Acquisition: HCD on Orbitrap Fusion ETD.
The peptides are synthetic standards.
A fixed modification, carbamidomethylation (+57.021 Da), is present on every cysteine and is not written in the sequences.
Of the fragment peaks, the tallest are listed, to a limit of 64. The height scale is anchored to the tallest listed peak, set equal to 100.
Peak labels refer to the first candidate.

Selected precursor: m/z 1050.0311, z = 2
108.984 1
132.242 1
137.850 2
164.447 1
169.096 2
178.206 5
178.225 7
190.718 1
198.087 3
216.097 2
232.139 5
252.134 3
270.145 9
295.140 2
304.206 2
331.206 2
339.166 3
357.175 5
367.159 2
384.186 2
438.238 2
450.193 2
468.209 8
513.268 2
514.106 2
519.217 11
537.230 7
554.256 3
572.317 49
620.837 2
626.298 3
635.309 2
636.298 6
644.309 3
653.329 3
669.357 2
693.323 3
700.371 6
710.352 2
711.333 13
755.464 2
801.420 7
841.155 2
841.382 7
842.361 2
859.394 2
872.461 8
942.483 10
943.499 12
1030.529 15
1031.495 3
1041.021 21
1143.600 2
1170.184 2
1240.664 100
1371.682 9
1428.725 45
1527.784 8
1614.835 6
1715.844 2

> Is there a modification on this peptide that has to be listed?
No modification to report.

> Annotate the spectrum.
169.096 (internal PA), 198.087 (b2-H2O), 216.097 (b2), 232.139 (y2), 252.134 (internal PAT-H2O), 270.145 (internal PAT), 295.140 (b3-H2O), 331.206 (y3), 357.175 (internal SPAT), 367.159 (b4-NH3), 384.186 (b4), 468.209 (b5-NH3), 513.268 (internal PATSVG), 554.256 (b6-H2O), 572.317 (y6), 620.837 (y13(2+)), 653.329 (b7-H2O), 700.371 (y7), 710.352 (b8-H2O), 711.333 (b8-NH3), 801.420 (y8), 841.382 (b9-H2O), 842.361 (b9-NH3), 859.394 (b9), 872.461 (y9), 942.483 (y20(2+)), 943.499 (y10), 1030.529 (y11), 1041.021 (precursor-H2O(2+)), 1143.600 (y12), 1240.664 (y13), 1371.682 (y14), 1428.725 (y15), 1614.835 (y17), 1715.844 (y18)

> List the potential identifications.
QSPATSVGMPLSAATQPGSVGR, 99%